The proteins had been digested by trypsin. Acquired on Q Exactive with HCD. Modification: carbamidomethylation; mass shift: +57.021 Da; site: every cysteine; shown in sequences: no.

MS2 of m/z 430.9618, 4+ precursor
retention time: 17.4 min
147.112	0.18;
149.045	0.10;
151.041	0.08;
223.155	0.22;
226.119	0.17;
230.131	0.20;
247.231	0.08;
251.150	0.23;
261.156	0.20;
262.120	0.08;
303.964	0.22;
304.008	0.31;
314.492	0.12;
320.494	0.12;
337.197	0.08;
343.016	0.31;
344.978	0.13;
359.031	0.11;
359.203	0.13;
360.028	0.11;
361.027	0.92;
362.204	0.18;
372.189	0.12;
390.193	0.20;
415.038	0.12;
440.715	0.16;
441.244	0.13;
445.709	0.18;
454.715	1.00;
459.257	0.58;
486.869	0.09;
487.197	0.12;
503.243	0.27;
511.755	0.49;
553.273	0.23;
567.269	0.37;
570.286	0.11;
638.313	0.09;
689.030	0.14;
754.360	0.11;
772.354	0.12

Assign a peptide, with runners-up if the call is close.
HLEQRDEPQEPTNK, probability 99%

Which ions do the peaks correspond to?
* 147.112 = y1+
* 223.155 = a2+
* 226.119 = int PQ
* 230.131 = y4++
* 251.150 = b2+
* 261.156 = y2+
* 362.204 = y3+
* 390.193 = b6++
* 441.244 = y4-H2O+
* 445.709 = b7-H2O++
* 454.715 = b7++
* 459.257 = y4+
* 503.243 = b8++
* 567.269 = b9++
* 570.286 = y5-H2O+